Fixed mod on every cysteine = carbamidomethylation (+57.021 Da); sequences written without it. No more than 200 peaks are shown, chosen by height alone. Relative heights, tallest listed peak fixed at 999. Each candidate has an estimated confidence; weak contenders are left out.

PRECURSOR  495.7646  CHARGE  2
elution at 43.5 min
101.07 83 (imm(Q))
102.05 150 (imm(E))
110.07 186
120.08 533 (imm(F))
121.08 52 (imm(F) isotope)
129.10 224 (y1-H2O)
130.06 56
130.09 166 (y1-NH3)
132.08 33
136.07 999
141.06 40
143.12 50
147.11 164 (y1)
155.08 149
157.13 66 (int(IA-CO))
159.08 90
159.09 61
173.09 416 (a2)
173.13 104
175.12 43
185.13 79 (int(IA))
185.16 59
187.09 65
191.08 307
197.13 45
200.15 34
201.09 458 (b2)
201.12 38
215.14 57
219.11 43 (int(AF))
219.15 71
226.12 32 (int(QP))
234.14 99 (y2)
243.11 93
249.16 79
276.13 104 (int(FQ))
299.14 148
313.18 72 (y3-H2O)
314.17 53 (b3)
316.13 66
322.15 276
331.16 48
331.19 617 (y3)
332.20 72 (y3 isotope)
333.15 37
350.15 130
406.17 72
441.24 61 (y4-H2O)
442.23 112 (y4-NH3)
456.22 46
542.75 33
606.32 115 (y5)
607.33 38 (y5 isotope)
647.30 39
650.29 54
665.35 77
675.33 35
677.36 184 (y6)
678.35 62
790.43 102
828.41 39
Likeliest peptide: AEIAFQPSK
Est. probability: 99%
Calculated monoisotopic mass: 989.5182 Da
Intensity explained: 50%
Bond coverage: 6 of 8
Residues whose order the peaks leave open: A1-E2, F5-Q6

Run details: Protease used: trypsin. Acquired on Q Exactive with HCD.